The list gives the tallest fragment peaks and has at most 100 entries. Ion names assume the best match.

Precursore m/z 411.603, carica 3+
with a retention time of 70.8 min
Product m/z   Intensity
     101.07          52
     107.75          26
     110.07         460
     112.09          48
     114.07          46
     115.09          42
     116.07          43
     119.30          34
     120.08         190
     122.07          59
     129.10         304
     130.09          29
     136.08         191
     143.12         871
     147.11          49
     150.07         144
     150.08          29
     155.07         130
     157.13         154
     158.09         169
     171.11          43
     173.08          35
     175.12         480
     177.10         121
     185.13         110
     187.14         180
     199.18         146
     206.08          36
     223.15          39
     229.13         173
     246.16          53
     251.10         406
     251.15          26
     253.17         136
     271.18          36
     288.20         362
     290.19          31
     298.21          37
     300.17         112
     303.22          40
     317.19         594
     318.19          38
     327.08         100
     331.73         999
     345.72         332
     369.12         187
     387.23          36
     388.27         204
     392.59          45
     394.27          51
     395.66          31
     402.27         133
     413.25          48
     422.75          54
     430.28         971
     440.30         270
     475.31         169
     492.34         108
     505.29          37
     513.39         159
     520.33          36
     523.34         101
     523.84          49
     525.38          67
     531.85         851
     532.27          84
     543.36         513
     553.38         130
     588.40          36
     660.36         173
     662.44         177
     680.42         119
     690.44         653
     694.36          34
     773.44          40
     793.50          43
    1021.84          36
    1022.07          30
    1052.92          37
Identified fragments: 175.12: y1, 246.16: y2, 317.19: y3, 430.28: y4, 543.36: y5, 680.42: y6, 793.50: y7, 475.31: y8++, 531.85: y9++, 392.59: y10+++, 171.11: b2, 440.30: b4, 553.38: b5, 690.44: b6, 345.72: b6++, 402.27: b7++, 158.09: y1-NH3, 229.13: y2-NH3, 300.17: y3-NH3, 413.25: y4-NH3, 143.12: a2, 525.38: a5, 662.44: a6, 157.13: LA-CO internal, 185.13: LA internal, 298.21: LLA internal, 110.07: immonium H, 112.09: immonium R-NH3
Hits: {"GIIRIHLLAAR": 0.99}
PTMs: none
Monoisotopic mass: 1231.7877 Da
Intensity explained: 58%
Backbone bonds with an ion: 10 of 10
Species: Homo sapiens
Observed mass: 1231.787 Da

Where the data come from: Sample origin: Homo sapiens. Recorded for this sample: material: peripheral blood mononuclear cells; treatment: inflammatory stimulation plus dexamethasone; extract: cytoplasmic proteins. Peptides were produced with trypsin as the protease. Fragmentation = HCD.